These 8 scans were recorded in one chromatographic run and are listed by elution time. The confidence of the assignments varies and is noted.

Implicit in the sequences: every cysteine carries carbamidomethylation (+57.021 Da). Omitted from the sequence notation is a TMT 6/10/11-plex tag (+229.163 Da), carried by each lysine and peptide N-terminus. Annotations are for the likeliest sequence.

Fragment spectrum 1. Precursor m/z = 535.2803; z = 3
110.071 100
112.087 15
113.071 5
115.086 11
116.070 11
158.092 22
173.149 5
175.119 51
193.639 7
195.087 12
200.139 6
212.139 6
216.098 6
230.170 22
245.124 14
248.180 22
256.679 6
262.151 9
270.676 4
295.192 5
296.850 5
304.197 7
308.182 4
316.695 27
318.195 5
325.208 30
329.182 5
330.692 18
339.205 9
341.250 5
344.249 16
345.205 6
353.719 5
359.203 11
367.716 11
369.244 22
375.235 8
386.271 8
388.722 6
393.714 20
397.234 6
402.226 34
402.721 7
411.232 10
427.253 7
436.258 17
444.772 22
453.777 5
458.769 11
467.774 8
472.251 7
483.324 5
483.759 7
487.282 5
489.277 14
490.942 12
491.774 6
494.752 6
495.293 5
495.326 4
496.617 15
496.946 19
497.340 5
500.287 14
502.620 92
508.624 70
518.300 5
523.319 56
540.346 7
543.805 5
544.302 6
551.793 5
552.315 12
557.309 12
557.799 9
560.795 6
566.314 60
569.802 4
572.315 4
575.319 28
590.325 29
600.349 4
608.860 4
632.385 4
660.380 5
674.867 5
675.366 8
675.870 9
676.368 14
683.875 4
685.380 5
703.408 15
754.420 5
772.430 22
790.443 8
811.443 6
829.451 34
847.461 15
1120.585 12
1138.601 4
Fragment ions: 175.119: y1 +R, 262.151: y2 +S, 375.235: y3 +I, 489.277: y4 +N, 590.325: y5 +T, 703.408: y6 +L, 386.271: b1 +R, 193.639: b1²⁺, 483.324: b2 +P, 540.346: b3 +G, 270.676: b3²⁺, 339.205: b4²⁺ +H, 367.716: b5²⁺ +G, 158.092: y1-NH3, 245.124: y2-NH3, 472.251: y4-NH3, 572.315: y5-H2O, 772.430: y7-H3PO4, 829.451: y8-H3PO4, 483.759: y9-H3PO4²⁺, 1120.585: y11-H3PO4, 560.795: y11-H3PO4²⁺, 523.319: b3-NH3, 660.380: b4-NH3, 330.692: b4-NH3²⁺, 359.203: b5-NH3²⁺, 402.226: b6-H3PO4²⁺, 458.769: b7-H3PO4²⁺, 566.314: b9-H3PO4²⁺, 502.620: p-H3PO4³⁺, 195.087: int(GH), 216.098: int(TN), 329.182: int(LTN), 110.071: imm(H), 112.087: imm(R-NH3), 230.170: cleaved tag
Candidates, best first:
#1 RPGHGS(ph)LTNISR - 99%
Modified residues: phosphorylation on S6
Precursor mass error: -0.2 ppm
Backbone bonds with an ion: 11 of 11
Measured neutral mass: 1602.819 Da
Order not fixed by the main ion series: none

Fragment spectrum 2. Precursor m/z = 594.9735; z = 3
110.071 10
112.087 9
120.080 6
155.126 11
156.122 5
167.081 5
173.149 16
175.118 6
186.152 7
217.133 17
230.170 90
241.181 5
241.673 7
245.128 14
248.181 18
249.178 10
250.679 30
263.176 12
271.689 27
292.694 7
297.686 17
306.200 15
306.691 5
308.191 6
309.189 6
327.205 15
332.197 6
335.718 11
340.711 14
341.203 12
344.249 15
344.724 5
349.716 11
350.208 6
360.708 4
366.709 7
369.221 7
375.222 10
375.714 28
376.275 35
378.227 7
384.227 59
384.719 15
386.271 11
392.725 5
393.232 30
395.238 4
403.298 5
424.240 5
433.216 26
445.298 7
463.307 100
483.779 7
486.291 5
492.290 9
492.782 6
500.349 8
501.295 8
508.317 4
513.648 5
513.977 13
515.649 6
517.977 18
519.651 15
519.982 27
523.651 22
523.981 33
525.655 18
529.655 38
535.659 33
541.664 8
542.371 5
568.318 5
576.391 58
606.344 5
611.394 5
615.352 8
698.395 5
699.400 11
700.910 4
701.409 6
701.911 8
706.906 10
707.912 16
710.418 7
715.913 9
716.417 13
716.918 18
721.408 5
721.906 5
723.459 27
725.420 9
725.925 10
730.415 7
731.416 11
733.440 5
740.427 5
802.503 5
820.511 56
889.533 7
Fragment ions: 376.275: y1 +K, 463.307: y2 +S, 576.391: y3 +L, 723.459: y4 +F, 820.511: y5 +P, 386.271: b1 +R, 542.371: b2 +R, 271.689: b2²⁺, 445.298: y2-H2O, 802.503: y5-H2O, 889.533: y6-H3PO4, 263.176: b2-NH3²⁺, 611.394: b3-H3PO4, 306.200: b3-H3PO4²⁺, 349.716: b4-H3PO4²⁺, 433.216: b5-H3PO4²⁺, 112.087: imm(R-NH3), 120.080: imm(F), 230.170: cleaved tag
Candidates, best first:
#1 RRS(ph)SS(ph)PFLSK - 95%
#2 RRSS(ph)S(ph)PFLSK - 5%
The peaks do not settle the modification site.
Modified residues: phosphorylation on S3 and phosphorylation on S5
Precursor mass error: -0.5 ppm
Backbone bonds with an ion: 7 of 9
Measured neutral mass: 1781.899 Da
Order not fixed by the main ion series: S3-S5

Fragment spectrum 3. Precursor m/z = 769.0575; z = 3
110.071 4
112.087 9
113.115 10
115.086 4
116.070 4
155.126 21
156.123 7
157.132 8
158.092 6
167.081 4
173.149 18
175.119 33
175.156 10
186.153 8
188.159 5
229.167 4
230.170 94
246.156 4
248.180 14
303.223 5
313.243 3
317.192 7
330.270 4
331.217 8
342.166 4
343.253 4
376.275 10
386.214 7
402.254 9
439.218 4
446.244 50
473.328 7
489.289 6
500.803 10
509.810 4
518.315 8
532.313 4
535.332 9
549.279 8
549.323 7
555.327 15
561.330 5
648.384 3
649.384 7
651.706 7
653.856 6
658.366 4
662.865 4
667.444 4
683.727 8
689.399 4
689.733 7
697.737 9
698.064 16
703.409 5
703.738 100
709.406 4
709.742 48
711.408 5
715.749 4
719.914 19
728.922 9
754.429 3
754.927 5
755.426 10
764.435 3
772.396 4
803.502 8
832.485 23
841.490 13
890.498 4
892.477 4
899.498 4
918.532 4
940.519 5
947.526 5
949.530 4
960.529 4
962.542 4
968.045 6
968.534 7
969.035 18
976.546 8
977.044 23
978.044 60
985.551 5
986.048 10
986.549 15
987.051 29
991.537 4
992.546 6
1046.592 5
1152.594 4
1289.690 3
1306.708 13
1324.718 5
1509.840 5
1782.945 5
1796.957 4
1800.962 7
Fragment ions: 175.119: y1 +R, 246.156: y2 +A, 317.192: y3 +A, 331.217: b1 +T, 446.244: b2 +D, 803.502: b3 +K, 402.254: b3²⁺, 532.313: b5²⁺ +PY, 158.092: y1-NH3, 386.214: y4-H3PO4, 549.279: y5-H3PO4, 489.289: y7-H3PO4²⁺, 1046.592: b5-NH3, 303.223: a1, 112.087: imm(R-NH3), 230.170: cleaved tag
Candidates, best first:
#1 TDKPYS(ph)AKYS(ph)AAR - 80%
#2 TDKPY(ph)SAKYS(ph)AAR - 10%
The peaks do not settle the modification site.
Measured neutral mass: 2304.151 Da

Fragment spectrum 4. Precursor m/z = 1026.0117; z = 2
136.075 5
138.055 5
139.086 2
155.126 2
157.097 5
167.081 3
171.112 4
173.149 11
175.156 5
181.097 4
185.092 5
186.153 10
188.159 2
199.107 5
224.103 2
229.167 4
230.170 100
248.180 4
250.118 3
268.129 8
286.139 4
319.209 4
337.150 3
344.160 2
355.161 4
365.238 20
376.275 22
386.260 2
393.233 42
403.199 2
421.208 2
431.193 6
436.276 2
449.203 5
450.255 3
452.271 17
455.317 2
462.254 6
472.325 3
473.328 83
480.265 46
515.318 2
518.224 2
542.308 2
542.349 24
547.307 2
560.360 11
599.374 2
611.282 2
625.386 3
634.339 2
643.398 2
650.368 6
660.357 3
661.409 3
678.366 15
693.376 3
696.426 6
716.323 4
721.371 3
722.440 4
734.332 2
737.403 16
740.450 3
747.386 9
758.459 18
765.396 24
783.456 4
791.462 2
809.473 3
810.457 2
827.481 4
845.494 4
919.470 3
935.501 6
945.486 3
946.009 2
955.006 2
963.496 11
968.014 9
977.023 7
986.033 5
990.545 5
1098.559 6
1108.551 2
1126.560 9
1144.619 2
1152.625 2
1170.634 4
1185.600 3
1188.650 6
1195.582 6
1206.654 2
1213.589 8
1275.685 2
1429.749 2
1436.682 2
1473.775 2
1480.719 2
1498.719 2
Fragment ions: 376.275: y1 +K, 473.328: y2 +P, 560.360: y3 +S, 661.409: y4 +T, 758.459: y5 +P, 393.233: b1 +Y, 480.265: b2 +S, 678.366: b4 +PT, 765.396: b5 +S, 963.496: b7 +PT, 1126.560: b8 +Y, 455.317: y2-H2O, 542.349: y3-H2O, 643.398: y4-H2O, 740.450: y5-H2O, 827.481: y6-H3PO4, 990.545: y7-H3PO4, 1188.650: y9-H3PO4, 1275.685: y10-H3PO4, 1473.775: y12-H3PO4, 462.254: b2-H2O, 660.357: b4-H2O, 747.386: b5-H2O, 945.486: b7-H2O, 1108.551: b8-H2O, 1195.582: b9-H3PO4, 1480.719: b12-H3PO4, 365.238: a1, 452.271: a2, 650.368: a4, 737.403: a5, 935.501: a7, 1098.559: a8, 977.023: p-H3PO4²⁺, 157.097: int(SP-CO), 167.081: int(SP-H2O), 171.112: int(PT-CO), 181.097: int(PT-H2O), 185.092: int(SP), 199.107: int(PT), 268.129: int(SPT-H2O), 286.139: int(SPT), 449.203: int(SPTY), 136.075: imm(Y), 230.170: cleaved tag
Candidates, best first:
#1 YSPTSPTYS(ph)PTSPK - 99%
Modified residues: phosphorylation on S9
Precursor mass error: +1.1 ppm
Backbone bonds with an ion: 11 of 13
Measured neutral mass: 2050.009 Da
Order not fixed by the main ion series: P3-T4, P6-T7

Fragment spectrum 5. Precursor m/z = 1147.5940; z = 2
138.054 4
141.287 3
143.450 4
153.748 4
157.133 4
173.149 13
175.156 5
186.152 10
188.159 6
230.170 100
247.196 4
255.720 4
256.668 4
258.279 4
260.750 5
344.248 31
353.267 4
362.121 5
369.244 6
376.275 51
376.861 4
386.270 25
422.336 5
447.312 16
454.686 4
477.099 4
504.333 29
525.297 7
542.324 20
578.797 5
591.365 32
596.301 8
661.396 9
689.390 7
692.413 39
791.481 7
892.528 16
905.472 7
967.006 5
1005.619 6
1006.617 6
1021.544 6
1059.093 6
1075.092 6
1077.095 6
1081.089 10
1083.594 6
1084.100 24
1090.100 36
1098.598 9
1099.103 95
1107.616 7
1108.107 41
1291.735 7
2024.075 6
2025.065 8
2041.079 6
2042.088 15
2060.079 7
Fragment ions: 376.275: y1 +K, 447.312: y2 +A, 504.333: y3 +G, 591.365: y4 +S, 692.413: y5 +T, 791.481: y6 +V, 892.528: y7 +T, 1005.619: y8 +L, 1291.735: y11 +GQT, 386.270: b1 +R, 542.324: b3-H3PO4, 689.390: b4-H3PO4, 905.472: b6-H3PO4, 596.301: b9-H3PO4²⁺, 1098.598: p-H3PO4²⁺, 230.170: cleaved tag, 1006.617: y8 M+1
Candidates, best first:
#1 RSS(ph)FSEGQTLTVTSGAK - 50%
#2 RS(ph)SFSEGQTLTVTSGAK - 25%
#3 RSSFS(ph)EGQTLTVTSGAK - 20%
The peaks do not settle the modification site.
Measured neutral mass: 2293.173 Da

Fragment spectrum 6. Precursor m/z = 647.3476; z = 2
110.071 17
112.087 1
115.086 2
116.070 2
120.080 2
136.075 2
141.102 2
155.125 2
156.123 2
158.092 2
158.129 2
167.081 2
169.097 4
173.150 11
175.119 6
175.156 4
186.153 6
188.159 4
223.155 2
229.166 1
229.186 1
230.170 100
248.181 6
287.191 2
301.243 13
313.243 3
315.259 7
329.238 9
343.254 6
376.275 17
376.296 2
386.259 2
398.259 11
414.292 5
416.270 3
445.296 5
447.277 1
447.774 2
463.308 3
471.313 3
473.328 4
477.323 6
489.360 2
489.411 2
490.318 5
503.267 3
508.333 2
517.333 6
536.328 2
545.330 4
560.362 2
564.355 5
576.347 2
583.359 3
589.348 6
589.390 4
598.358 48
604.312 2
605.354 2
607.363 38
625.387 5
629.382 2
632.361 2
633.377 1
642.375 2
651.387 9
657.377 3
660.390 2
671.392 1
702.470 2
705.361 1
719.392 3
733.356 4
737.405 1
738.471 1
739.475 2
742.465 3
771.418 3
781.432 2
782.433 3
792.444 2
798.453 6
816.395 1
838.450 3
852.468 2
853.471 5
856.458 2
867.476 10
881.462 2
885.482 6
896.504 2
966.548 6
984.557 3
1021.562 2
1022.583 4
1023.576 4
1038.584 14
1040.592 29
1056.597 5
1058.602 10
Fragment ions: 376.275: y1 +K, 477.323: y2 +T, 564.355: y3 +S, 651.387: y4 +S, 798.453: y5 +F, 329.238: b1 +V, 633.377: y4-H2O, 781.432: y5-NH3, 867.476: y6-H3PO4, 398.259: b2-H3PO4, 545.330: b3-H3PO4, 632.361: b4-H3PO4, 719.392: b5-H3PO4, 301.243: a1, 598.358: p-H3PO4²⁺, 120.080: imm(F), 230.170: cleaved tag
Candidates, best first:
#1 VS(ph)FSSTK - 99%
Modified residues: phosphorylation on S2
Precursor mass error: +1.8 ppm
Backbone bonds with an ion: 6 of 6
Measured neutral mass: 1292.681 Da
Order not fixed by the main ion series: none

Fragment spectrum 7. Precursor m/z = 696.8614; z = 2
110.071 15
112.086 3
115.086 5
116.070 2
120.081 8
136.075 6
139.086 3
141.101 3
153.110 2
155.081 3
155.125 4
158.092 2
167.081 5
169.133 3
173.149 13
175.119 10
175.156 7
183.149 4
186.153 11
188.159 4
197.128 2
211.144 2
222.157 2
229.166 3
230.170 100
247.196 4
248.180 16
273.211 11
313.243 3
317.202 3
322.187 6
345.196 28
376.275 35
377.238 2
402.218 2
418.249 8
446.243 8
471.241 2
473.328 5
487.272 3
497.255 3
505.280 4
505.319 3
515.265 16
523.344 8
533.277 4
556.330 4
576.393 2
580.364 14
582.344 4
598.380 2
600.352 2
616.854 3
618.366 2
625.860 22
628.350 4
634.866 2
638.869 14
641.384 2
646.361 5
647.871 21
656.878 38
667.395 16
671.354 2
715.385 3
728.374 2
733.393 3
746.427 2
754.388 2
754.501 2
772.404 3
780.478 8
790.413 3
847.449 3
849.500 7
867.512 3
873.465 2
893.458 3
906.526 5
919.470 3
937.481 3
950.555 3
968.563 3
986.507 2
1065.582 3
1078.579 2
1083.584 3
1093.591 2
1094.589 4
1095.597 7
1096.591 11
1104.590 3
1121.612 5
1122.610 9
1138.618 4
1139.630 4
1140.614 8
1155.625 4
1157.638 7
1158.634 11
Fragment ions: 376.275: y1 +K, 523.344: y2 +F, 580.364: y3 +G, 667.395: y4 +S, 780.478: y5 +L, 345.196: b1 +D, 446.243: b2 +T, 849.500: y6-H3PO4, 950.555: y7-H3PO4, 515.265: b3-H3PO4, 628.350: b4-H3PO4, 715.385: b5-H3PO4, 772.404: b6-H3PO4, 919.470: b7-H3PO4, 317.202: a1, 418.249: a2, 647.871: p-H3PO4²⁺, 120.081: imm(F), 230.170: cleaved tag
Candidates, best first:
#1 DTS(ph)LSGFK - 95%
Modified residues: phosphorylation on S3
Precursor mass error: -1.5 ppm
Backbone bonds with an ion: 7 of 7
Measured neutral mass: 1391.708 Da
Order not fixed by the main ion series: none

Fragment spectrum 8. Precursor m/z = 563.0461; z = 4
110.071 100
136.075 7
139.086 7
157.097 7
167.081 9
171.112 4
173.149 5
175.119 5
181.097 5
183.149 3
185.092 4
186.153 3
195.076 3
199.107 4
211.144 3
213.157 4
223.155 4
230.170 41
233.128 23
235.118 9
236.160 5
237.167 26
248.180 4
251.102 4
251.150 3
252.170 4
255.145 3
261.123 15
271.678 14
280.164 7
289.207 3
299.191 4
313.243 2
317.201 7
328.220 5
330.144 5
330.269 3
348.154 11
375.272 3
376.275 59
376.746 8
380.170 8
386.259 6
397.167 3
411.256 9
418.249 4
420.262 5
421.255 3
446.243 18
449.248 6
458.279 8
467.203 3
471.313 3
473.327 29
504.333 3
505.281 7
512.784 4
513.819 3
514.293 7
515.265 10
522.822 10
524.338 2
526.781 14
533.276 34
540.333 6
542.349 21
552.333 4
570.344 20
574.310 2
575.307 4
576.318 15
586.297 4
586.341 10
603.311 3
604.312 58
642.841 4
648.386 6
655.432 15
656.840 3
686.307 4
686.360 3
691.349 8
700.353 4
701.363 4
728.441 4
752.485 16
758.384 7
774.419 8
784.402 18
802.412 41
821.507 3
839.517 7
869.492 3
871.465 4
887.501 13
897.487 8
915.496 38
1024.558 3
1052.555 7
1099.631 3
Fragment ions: 376.275: y1 +K, 473.327: y2 +P, 237.167: y2²⁺, 317.201: b1 +S, 446.243: b2 +E, 533.276: b3 +S, 604.312: b4 +A, 701.363: b5 +P, 802.412: b6 +T, 915.496: b7 +L, 1052.555: b8 +H, 526.781: b8²⁺, 575.307: b9²⁺ +P, 656.840: b10²⁺ +Y, 700.353: b11²⁺ +S, 542.349: y3-H3PO4, 271.678: y3-H3PO4²⁺, 655.432: y4-H3PO4, 328.220: y4-H3PO4²⁺, 752.485: y5-H3PO4, 376.746: y5-H3PO4²⁺, 839.517: y6-H3PO4, 420.262: y6-H3PO4²⁺, 1099.631: y8-H3PO4, 515.265: b3-H2O, 586.297: b4-H2O, 784.402: b6-H2O, 897.487: b7-H2O, 691.349: b11-H2O²⁺, 289.207: a1, 418.249: a2, 505.281: a3, 576.318: a4, 774.419: a6, 887.501: a7, 1024.558: a8, 157.097: int(SP-CO), 167.081: int(SP-H2O), 171.112: int(PT-CO), 181.097: int(PT-H2O), 183.149: int(PL-CO), 185.092: int(SP), 199.107: int(PT), 211.144: int(PL), 223.155: int(LH-CO), 233.128: int(PY-CO), 235.118: int(HP), 251.102: int(YS), 251.150: int(LH), 261.123: int(PY), 330.144: int(PYS-H2O), 348.154: int(PYS), 449.248: int(PTLH), 110.071: imm(H), 136.075: imm(Y), 230.170: cleaved tag
Candidates, best first:
#1 SESAPTLHPYSPLS(ph)PK - 99%
Modified residues: phosphorylation on S14
Precursor mass error: +0.3 ppm
Backbone bonds with an ion: 13 of 15
Measured neutral mass: 2248.155 Da
Order not fixed by the main ion series: P12-S14

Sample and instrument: The sample was obtained from Homo sapiens. Experimental condition: strain: HuCCT1; material: biliary tract cancer cells; extract: IMAC phosphopeptide enrichment. The digestion used trypsin. Instrument | Q Exactive.